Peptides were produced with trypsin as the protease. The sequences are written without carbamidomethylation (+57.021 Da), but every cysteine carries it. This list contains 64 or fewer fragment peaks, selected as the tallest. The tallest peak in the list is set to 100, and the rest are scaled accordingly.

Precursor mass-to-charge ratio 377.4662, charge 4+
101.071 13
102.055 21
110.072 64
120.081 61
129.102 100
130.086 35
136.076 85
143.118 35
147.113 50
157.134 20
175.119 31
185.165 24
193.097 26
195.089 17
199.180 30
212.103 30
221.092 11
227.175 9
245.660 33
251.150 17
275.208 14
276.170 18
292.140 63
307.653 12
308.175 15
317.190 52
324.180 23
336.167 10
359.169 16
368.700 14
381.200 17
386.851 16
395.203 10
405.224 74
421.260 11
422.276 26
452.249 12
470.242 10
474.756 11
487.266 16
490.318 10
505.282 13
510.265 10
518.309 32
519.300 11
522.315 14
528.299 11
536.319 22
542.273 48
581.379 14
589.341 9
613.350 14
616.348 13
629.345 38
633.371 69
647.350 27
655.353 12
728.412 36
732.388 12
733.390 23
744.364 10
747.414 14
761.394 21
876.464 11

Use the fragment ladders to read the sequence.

The 4+ precursor at m/z 377.4662 corresponds to a neutral mass of 1505.836 Da.

Starting from water plus a proton (19.018), the y series reads from the C-terminus:
y1 147.113: +128.095 = K
y2 275.208: +128.095 = K
y3 422.276: +147.068 = F
y4 536.319: +114.043 = N
y5 633.371: +97.052 = P
y6 747.414: +114.043 = N
y7 876.464: +129.050 = E
Difference between MH+ and the last y ion: 630.38 = a stretch that the mass alone does not identify

Starting from a proton (1.007), the b series reads from the N-terminus:
b ion 405.224: +404.217 = a stretch that the mass alone does not identify
b ion 518.309: +113.085 = L/I

b 518.309 plus y 876.464 differs from the neutral mass plus two protons by 113.08 = L/I

That gives (404.217 Da)LLENPNFKK; these steps do not settle the rest. Each L may be isoleucine.

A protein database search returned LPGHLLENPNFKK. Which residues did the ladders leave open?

LPGH accounts for the 404.217 gap (calc. 404.217).
The peptide's calculated mass is 1505.835 Da.

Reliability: 99%
Peak identities: {"129.10": "y(1)-H2O+", "405.22": "b(4)+", "633.37": "y(5)+", "110.07": "immonium H", "292.14": "int(PGH)", "120.08": "immonium F", "317.19": "y(5)++", "147.11": "y(1)+", "130.09": "y(1)-NH3+", "518.31": "b(5)+", "647.35": "int(PGHLLE)", "422.28": "y(3)+", "536.32": "y(4)+", "102.06": "immonium E", "487.27": "int(PNFK)", "359.17": "int(PNF)", "275.21": "y(2)+", "747.41": "y(6)+", "616.35": "y(5)-NH3+", "876.46": "y(7)+"}